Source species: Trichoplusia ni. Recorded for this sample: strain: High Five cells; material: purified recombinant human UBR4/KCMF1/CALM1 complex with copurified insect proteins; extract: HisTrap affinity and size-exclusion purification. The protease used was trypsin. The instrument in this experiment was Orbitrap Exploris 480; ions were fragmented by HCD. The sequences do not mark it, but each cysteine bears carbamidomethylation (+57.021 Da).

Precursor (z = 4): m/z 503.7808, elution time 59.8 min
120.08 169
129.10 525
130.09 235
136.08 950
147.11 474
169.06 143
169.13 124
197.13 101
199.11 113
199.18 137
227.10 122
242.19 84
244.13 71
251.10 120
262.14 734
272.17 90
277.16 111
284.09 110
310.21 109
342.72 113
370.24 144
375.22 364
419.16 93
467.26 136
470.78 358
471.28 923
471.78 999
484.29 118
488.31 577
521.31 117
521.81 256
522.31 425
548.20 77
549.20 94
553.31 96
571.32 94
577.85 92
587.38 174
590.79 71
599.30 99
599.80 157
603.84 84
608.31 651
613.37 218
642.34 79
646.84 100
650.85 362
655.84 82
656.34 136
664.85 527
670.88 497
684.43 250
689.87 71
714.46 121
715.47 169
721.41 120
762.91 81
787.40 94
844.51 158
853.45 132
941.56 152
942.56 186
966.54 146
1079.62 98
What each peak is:
y1-18	129.10
y1-17	130.09
y1	147.11
internal PV-28	169.13
internal PV	197.13
b2	242.19
y2-18	244.13
y2	262.14
b5-18^2	277.16
internal LPV	310.21
y6^2	342.72
b3	370.24
y3	375.22
b4-17	467.26
y4-17	471.28
b4	484.29
y4	488.31
b5-18	553.31
b5	571.32
y10^2	577.85
y5	587.38
b11-18^2	599.30
b11-17^2	599.80
b11^2	608.31
y11^2	613.37
b12-18^2	655.84
b12-17^2	656.34
b12^2	664.85
y12^2	670.88
y6	684.43
y13^2	721.41
b14^2	762.91
b7	787.40
First choice: KLQNSTDASRNLPVLIDK [90%]
Modifications: none
Formula: C86H150N26O29
Calculated monoisotopic mass: 2011.1062 Da
Mass error: -6.0 ppm
Share of listed intensity explained: 57%
Bond coverage: 14 of 17
Order not fixed by the main ion series: K1-L2, S9-N11